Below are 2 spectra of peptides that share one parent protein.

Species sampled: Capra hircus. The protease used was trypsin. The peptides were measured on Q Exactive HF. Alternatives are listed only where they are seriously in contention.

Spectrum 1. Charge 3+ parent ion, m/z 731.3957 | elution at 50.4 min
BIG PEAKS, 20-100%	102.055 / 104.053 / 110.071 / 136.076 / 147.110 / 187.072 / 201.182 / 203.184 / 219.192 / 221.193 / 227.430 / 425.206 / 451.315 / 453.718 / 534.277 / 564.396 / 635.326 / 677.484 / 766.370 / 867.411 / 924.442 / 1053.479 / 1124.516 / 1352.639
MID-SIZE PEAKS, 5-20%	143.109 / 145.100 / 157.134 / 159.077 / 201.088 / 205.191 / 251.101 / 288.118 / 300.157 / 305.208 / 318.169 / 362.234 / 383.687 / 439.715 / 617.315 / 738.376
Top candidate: [+304.2054]-GGN[+0.9840]TMTGEAIDYLIK[+304.2054] [95%]
Explained peaks: [(102.06, "imm(E)"), (104.05, "imm(M)"), (136.08, "imm(Y)"), (159.08, "internal TG"), (187.07, "internal GE"), (201.09, "internal EA"), (288.12, "internal TGE"), (300.16, "internal AID"), (362.23, "b1"), (451.32, "y1"), (534.28, "b3"), (564.40, "y2"), (617.32, "b4-H2O"), (635.33, "b4"), (677.48, "y3"), (738.38, "a5"), (766.37, "b5"), (867.41, "b6"), (924.44, "b7"), (1053.48, "b8"), (1124.52, "b9"), (1352.64, "b11")]

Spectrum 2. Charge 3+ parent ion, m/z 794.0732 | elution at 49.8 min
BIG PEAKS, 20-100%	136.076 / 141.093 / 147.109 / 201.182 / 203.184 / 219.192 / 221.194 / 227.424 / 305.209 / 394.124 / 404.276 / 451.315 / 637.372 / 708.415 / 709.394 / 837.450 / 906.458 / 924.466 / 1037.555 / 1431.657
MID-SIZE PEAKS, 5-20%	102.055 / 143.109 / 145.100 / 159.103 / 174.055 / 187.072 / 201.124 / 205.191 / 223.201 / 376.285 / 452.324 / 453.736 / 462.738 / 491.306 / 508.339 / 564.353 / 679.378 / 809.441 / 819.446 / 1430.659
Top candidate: [+304.2054]-VSW[+31.9898]QSLYDDIEAGEK[+304.2054] [85%]
Explained peaks: [(102.06, "imm(E)"), (136.08, "imm(Y)"), (201.12, "internal SL"), (305.21, "tag ion"), (376.29, "a1"), (394.12, "internal YDD"), (404.28, "b1"), (451.32, "y1"), (491.31, "b2"), (637.37, "y3"), (708.42, "y4"), (709.39, "b3"), (809.44, "a4"), (819.45, "b4-H2O"), (837.45, "b4"), (906.46, "b5-H2O"), (924.47, "b5"), (1037.56, "b6"), (1430.66, "b9"), (1431.66, "b9+i")]

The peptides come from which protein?
Collagen type XII alpha 1 chain (COL12A1, A0A452F8J7).